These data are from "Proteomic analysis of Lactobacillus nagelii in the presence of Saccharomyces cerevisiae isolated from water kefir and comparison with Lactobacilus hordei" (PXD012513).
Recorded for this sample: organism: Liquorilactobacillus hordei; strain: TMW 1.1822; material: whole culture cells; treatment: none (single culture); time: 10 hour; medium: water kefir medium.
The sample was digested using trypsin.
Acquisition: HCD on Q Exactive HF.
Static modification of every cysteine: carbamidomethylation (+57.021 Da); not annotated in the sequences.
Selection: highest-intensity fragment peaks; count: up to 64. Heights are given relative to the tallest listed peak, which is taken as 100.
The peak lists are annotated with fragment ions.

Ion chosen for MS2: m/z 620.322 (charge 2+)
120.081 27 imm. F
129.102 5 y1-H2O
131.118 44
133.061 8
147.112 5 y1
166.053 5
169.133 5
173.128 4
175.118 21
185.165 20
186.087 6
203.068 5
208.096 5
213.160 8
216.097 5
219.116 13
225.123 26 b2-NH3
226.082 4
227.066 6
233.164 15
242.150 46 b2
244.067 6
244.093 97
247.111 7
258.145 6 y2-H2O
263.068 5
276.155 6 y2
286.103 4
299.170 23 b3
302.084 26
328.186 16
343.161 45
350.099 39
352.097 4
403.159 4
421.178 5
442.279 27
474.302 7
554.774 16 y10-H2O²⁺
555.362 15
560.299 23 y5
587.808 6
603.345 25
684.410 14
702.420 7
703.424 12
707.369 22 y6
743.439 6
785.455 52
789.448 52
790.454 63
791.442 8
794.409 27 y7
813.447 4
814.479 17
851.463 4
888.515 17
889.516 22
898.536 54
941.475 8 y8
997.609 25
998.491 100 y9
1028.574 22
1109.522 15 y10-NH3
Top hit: IQGFSFGNIEK, probability 99%
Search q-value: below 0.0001
Source protein: Multidrug ABC transporter ATP-binding protein (BSQ49_08875, A0A3S6QRD2)
Protein positions: 95-105
Protein's organism: Liquorilactobacillus hordei
Measured neutral mass: 1238.629 Da
Residues the ladder does not order: I1-Q2, G7-I9
Likely also present: DQVLTEIPLGR (2+, m/z 620.84): y1 175.118, b2 244.093, b3 343.161, y4 442.279, y5 555.362, y7 785.455, y8 898.536